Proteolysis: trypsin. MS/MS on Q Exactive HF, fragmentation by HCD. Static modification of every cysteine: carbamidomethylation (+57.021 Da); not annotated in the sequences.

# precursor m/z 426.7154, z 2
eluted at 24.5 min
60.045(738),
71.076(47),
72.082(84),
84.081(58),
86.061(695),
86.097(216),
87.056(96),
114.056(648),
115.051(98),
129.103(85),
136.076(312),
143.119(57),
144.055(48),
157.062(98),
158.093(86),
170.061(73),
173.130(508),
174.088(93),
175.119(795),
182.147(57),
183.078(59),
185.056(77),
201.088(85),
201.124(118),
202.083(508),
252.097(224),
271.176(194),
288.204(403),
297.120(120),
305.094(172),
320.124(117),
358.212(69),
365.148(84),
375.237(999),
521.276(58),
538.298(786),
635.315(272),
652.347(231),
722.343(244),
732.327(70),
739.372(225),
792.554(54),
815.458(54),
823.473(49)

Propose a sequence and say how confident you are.
* (ac)-ASYSNLR	0.95

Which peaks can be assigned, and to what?
175.119 y1; 60.045 imm(S); 86.061 a1; 114.056 b1; 202.083 int(SN); 288.204 y2; 136.076 imm(Y); 635.315 y5-17; 722.343 y6-17; 652.347 y5; 739.372 y6; 86.097 imm(L/I); 271.176 y2-17; 87.056 imm(N); 174.088 int(SN-28); 158.093 y1-17; 201.088 b2; 365.148 int(YSN); 183.078 b2-18

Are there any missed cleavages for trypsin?
Zero.